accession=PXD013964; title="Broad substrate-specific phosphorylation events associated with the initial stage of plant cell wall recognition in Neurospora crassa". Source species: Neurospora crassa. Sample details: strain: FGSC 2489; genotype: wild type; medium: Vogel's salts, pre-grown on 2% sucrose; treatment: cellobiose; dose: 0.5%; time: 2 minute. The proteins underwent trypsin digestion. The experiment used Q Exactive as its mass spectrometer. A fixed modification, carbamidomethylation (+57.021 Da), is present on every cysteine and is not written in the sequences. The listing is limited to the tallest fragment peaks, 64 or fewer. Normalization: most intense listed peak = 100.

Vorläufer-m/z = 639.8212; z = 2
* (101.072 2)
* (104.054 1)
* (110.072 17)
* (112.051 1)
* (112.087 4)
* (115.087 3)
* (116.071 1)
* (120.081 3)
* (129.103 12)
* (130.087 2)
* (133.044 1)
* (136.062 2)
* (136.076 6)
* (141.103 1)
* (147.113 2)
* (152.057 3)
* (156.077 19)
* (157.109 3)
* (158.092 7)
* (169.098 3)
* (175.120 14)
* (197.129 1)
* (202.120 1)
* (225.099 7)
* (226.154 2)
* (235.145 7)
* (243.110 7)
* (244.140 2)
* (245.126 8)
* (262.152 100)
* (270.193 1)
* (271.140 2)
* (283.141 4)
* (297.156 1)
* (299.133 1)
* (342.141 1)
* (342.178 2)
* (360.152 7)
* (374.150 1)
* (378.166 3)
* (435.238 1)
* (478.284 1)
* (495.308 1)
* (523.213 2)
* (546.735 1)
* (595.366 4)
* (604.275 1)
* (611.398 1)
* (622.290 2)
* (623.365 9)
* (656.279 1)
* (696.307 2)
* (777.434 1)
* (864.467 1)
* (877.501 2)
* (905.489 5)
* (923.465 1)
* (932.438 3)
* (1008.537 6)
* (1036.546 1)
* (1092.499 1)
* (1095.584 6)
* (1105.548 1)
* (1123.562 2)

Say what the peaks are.
Q immonium (101.072), M immonium (104.054), H immonium (110.072), R-NH3 immonium (112.087), y1 (156.077), y2-H2O (225.099), y2 (243.110), b2 (270.193), QPG internal (283.141), y3 (374.150), b4-NH3 (478.284), b4 (495.308), a5 (595.366), b5 (623.365), y6 (656.279), b7 (777.434), a8 (877.501), b8 (905.489), a9 (1008.537), b9 (1036.546), b10-H2O (1105.548), b10 (1123.562)

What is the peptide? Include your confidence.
{"RLPQQPGQMSH": "99%"}

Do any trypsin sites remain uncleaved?
The enzyme failed to cut after R1, giving a count of 1.

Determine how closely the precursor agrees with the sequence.
m/z calculated: 639.8222. Resulting error: -1.6 ppm.